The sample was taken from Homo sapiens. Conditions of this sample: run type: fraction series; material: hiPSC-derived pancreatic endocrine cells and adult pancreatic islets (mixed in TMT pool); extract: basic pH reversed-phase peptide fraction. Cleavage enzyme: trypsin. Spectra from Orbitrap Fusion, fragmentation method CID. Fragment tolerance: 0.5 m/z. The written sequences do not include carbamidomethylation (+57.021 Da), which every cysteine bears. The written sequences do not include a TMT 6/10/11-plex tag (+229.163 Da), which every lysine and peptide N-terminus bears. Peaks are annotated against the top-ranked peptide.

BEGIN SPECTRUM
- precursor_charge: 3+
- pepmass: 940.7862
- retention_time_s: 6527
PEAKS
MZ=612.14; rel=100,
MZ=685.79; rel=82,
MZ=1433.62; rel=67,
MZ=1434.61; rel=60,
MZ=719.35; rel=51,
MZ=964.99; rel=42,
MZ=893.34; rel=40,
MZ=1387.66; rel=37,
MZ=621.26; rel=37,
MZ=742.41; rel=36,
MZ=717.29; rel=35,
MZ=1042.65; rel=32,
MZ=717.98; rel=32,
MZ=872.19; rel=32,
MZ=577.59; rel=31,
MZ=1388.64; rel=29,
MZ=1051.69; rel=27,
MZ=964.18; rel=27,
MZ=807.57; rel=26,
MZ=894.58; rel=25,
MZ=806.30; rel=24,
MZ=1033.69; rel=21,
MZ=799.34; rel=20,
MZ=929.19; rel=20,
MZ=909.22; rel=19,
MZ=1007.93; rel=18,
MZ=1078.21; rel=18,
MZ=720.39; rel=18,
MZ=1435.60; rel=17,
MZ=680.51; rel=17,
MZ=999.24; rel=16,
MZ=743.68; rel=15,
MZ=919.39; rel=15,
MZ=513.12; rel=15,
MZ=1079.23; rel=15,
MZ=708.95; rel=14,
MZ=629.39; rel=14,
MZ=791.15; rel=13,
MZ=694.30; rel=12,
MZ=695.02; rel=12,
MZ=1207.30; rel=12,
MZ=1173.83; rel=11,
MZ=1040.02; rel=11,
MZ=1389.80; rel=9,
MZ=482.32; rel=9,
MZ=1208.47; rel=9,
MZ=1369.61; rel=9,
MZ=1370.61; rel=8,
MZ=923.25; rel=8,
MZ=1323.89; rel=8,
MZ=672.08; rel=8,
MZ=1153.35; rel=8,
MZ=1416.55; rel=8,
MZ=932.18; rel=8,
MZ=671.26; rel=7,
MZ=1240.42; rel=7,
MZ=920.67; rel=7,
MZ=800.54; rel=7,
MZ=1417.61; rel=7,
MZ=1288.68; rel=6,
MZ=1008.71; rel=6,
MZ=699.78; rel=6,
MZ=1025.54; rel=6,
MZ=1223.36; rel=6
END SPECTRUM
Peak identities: 719.35 (y(6)) | 806.30 (y(7) +S) | 893.34 (y(8) +S) | 1433.62 (y(13)) | 717.29 (y(13)^2+) | 791.15 (y(14)^2+ +F) | 1040.02 (y(19)^2+) | 482.32 (b(2) +DH) | 629.39 (b(3) +F) | 742.41 (b(4) +L) | 799.34 (b(5) +G) | 577.59 (b(8)^2+ +PQE) | 1240.42 (b(9) +S) | 621.26 (b(9)^2+) | 1387.66 (b(10) +F) | 694.30 (b(10)^2+) | 807.57 (b(12)^2+ +PE) | 872.19 (b(13)^2+ +E) | 929.19 (b(14)^2+ +N) | 1007.93 (b(16)^2+ +AS) | 1051.69 (b(17)^2+ +S) | 1173.83 (b(19)^2+ +PF) | 1323.89 (b(22)^2+ +TQA) | 1416.55 (y(13)-NH3) | 1369.61 (b(10)-H2O) | 1042.65 (b(17)-H2O^2+) | 720.39 (y(6) M+1) | 800.54 (b(5) M+1) | 1388.64 (b(10) M+1) | 1417.61 (y(13)-NH3 M+1) | 1434.61 (y(13) M+1)
Candidate peptides: {"DHFLGPQESFPEENASSPFTQAR": "secure, 99%"}
Molecular formula: C122[13C]4H183N32[15N]O41; Theoretical neutral mass: 2819.3354 Da; Mass error: +0.5 ppm; Cleavages seen: 15 of 22; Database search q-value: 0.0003; Protein match: Protein unc-13 homolog B (UNC13B, O14795); Observed mass: 2819.337 Da